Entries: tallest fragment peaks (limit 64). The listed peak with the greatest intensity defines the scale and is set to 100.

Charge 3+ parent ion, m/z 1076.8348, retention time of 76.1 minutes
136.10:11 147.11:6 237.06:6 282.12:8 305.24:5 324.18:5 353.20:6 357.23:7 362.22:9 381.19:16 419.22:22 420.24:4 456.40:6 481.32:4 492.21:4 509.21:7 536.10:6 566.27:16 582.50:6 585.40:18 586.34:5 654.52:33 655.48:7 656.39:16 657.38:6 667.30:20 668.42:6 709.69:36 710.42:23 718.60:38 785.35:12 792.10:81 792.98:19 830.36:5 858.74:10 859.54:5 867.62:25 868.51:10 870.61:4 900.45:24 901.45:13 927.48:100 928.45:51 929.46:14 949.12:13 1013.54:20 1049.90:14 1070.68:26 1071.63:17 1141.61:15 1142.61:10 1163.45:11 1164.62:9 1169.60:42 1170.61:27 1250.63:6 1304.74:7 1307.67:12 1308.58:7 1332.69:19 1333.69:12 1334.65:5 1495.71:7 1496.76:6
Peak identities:
147.11	y1 +K
305.24	y3 +GT
362.22	y4 +G
419.22	y5 +G
566.27	y6 +F
667.30	y7 +T
830.36	y8 +Y
927.48	y9 +P
867.62	y16^2
949.12	y17^2 +Y
357.23	b3 +ISR
456.40	b4 +V
656.39	b6 +EA
785.35	b7 +E
900.45	b8 +D
1013.54	b9 +L
1070.68	b10 +G
1169.60	b11 +V
1332.69	b12 +Y
1495.71	b13 +Y
1141.61	a11
1304.74	a12
585.40	b5 or b11^2
858.74	y23^3 or y16-H2O^2
136.10	immonium Y
420.24	y5 13C
657.38	b6 13C
668.42	y7 13C
901.45	b8 13C
928.45	y9 13C
1071.63	b10 13C
1170.61	b11 13C
1333.69	b12 13C
1496.76	b13 13C
Candidate: ISRVEAEDLGVYYCFQGSHFPYTFGGGTK
Match probability: 90%
Close rivals: n/a
Modifications: none; Formula: C148H210N36O44S; Calculated monoisotopic mass: 3227.5022 Da; Error: -6.1 ppm; Matched intensity: 59%; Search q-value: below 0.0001; Protein's organism: Mus musculus

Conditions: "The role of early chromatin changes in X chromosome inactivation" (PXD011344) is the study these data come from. The sample originates from Mus musculus. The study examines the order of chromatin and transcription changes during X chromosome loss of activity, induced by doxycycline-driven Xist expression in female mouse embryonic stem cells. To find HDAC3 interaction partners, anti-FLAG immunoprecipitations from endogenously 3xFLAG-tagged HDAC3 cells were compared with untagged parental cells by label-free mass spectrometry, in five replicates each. Sample conditions: strain: TX1072 female embryonic stem cell line or derived clone; material: embryonic stem cell nuclear extract; extract: anti-FLAG immunoprecipitation, on-bead digest. The digesting enzyme was trypsin. Spectra from Orbitrap Fusion, fragmentation method HCD. Low-resolution MS/MS; allow 0.5 m/z on fragment masses.